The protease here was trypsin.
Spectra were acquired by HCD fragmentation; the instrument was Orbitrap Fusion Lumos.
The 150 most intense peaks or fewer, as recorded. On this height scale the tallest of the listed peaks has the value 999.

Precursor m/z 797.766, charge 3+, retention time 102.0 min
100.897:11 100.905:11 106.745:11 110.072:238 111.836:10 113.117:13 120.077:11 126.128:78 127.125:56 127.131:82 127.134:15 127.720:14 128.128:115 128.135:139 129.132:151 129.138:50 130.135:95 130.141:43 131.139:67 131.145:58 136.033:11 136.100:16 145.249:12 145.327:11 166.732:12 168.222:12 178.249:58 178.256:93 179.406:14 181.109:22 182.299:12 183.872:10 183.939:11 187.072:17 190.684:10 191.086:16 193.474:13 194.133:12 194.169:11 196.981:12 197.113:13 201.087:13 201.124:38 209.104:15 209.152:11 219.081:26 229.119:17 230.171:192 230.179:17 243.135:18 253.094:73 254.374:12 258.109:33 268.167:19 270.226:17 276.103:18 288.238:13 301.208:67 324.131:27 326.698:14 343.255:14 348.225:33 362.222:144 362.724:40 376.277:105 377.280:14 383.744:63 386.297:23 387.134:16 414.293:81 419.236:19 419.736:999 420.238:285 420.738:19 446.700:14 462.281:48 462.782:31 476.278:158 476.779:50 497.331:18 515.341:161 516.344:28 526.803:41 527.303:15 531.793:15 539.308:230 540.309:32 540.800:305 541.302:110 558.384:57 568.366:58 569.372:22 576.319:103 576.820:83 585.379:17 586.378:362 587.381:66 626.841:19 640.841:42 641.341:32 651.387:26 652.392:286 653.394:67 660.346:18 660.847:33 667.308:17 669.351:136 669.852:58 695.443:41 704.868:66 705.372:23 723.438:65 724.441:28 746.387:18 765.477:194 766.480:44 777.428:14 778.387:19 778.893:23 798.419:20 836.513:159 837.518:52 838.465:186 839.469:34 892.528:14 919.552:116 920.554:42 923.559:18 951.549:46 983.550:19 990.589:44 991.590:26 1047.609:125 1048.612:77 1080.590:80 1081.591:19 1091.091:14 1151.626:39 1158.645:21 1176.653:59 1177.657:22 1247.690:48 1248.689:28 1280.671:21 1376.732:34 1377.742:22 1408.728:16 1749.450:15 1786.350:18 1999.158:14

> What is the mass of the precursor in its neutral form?
Take the m/z, subtract 1.00728, multiply what remains by 3, and you get 2390.276 Da.

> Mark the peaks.
419.736 b6++; 586.378 b4; 540.800 b8++; 652.392 y3; 420.238 b6++ iso1; 110.072 H immonium; 539.308 y2; 765.477 y4; 230.171 cleaved tag; 838.465 b6; 515.341 b3; 836.513 y5; 476.278 b7++; 129.132 tag reporter; 362.222 b5++; 128.135 tag reporter; 669.351 b11++; 1047.609 y8-CH4SO; 919.552 y6-CH4SO; 128.128 tag reporter; 541.302 b8++ iso1; 376.277 y1; 576.319 b9++; 130.135 tag reporter; 576.820 b9++ iso1; 127.131 tag reporter; 414.293 b2; 1080.590 b8; 126.128 tag reporter; 1048.612 y8-CH4SO iso1; 253.094 int(HD); 131.139 tag reporter; 653.394 y3 iso1; 301.208 b1; 587.381 b4 iso1; 704.868 b12++; 723.438 b5; 1176.653 y9-CH4SO; 669.852 b11++ iso1; 131.145 tag reporter; 568.366 b4-H2O; 558.384 a4; 127.125 tag reporter; 837.518 y5 iso1; 476.779 b7++ iso1; 129.138 tag reporter; 1247.690 y10-CH4SO; 951.549 b7; 766.480 y4 iso1; 990.589 y7-CH4SO; 130.141 tag reporter; 640.841 b10++; 920.554 y6-CH4SO iso1; 695.443 a5; 362.724 b5++ iso1; 1151.626 b9; 201.124 int(DL-CO); 1376.732 y11-CH4SO; 839.469 b6 iso1; 258.109 int(AEG); 641.341 b10++ iso1; 540.309 y2 iso1; 1248.689 y10-CH4SO iso1; 724.441 b5 iso1; 516.344 b3 iso1; 324.131 int(AHD); 219.081 int(AM(+15.99)); 991.590 y7-CH4SO iso1; 778.893 b13++ iso1; 386.297 a2; 705.372 b12++ iso1; 1177.657 y9-CH4SO iso1; 181.109 int(AH-CO); 569.372 b4-H2O iso1; 1377.742 y11-CH4SO iso1; 1280.671 b10; 983.550 y6; 420.738 b6++ iso2; 778.387 b13++; 1081.591 b8 iso1; 276.103 int(GAM(+15.99)); 243.135 int(LE); 660.346 b11-H2O++; 923.559 a7; 497.331 b3-H2O; 187.072 int(EG); 229.119 int(DL); 191.086 int(AM(+15.99)-CO); 1408.728 b12; 531.793 b8-H2O++; 209.104 int(AH); 127.134 tag reporter; 377.280 y1 iso1; 326.698 y3++; 201.087 int(EA)

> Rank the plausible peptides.
(+229.16)-AITAHDLEAEGAM(+15.99)ALLM(+31.99)K(+229.16) - 90%